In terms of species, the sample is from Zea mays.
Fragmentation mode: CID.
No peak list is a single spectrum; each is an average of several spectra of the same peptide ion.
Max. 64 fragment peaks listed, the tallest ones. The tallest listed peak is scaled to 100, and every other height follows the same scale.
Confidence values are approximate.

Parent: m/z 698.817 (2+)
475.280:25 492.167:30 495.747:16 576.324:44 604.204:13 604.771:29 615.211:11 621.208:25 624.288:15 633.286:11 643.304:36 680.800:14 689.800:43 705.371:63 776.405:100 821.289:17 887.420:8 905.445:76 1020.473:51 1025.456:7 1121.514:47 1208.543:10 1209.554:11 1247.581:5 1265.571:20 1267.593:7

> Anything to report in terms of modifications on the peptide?
No reportable modification.

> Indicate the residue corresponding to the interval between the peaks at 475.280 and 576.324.
Spacing 101.044 -> threonine (T), residue mass 101.048.

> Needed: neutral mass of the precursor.
Subtract 1.00728 from the m/z and multiply the result by 2: 1395.619 Da.

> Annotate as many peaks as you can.
776.41  y8+
905.45  y9+
705.37  y7+
1020.47  y10+
1121.51  y11+
576.32  y6+
689.80  precursor-H2O++
492.17  b5+
604.77  y12++
475.28  y5+
621.21  b6+
1265.57  y13+
821.29  b8+
624.29  y13-H2O++
633.29  y13++
1209.55  y12+ M+1
1208.54  y12+
887.42  y9-H2O+

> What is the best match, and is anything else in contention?
* MGSTDEAETGGLTK, confident

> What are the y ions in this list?
y5, y6, y7, y8, y9, y10, y11, y12 and y13.

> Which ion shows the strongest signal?
m/z 776.405, ion y8+, the last 8 residues (AETGGLTK), charge 1+.

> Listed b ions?
b5, b6 and b8.

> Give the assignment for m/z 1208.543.
m/z 1208.543 = y12+; the last 12 residues (STDEAETGGLTK), charge 1+.